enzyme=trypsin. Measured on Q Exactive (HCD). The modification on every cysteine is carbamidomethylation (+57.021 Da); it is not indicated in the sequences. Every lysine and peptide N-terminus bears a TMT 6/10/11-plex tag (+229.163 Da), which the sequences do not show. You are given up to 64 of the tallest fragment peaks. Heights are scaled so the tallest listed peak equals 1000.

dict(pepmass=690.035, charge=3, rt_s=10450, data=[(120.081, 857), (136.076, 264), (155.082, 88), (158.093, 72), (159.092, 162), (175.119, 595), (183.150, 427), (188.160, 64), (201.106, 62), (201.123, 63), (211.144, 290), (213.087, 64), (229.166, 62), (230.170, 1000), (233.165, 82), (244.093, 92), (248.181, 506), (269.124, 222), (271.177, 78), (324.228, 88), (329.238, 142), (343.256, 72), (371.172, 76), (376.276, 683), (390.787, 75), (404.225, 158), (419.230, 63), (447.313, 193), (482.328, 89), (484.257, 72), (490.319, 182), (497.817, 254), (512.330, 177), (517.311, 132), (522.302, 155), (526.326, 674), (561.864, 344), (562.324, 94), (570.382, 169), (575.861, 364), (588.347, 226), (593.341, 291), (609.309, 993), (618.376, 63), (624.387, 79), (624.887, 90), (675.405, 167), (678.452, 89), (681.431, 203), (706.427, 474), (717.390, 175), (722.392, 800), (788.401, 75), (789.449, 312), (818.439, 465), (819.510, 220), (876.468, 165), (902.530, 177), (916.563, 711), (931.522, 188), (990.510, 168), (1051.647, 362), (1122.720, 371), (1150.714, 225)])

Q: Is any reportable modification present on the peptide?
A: Yes. Modification entry: deamidation on Q11.

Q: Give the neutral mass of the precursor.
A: From (m/z − 1.00728) × 3 we get 2067.083 Da.

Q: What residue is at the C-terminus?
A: R (arginine).

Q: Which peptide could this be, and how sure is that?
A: TYDLPGNFLTQ(+0.98)ALTQR
Confidence in the match: firm

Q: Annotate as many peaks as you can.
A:
  120.081 F immonium
  136.076 Y immonium
  158.093 y1-17
  175.119 y1
  230.170 intact tag
  269.124 int(PGN)
  404.225 y3
  517.311 y4
  588.347 y5
  609.309 b3
  717.390 y6
  722.392 b4
  818.439 y7
  876.468 b6
  931.522 y8
  990.510 b7

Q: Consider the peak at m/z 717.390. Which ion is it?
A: m/z 717.390 is labelled y6, which refers to the last 6 residues (QALTQR), charge 1+.

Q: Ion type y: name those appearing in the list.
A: y1, y3, y4, y5, y6, y7 and y8.

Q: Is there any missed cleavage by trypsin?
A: Missed sites: 0.

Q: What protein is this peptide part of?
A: E3 UFM1-protein ligase 1 (UFL1, O94874), residues 145 to 160.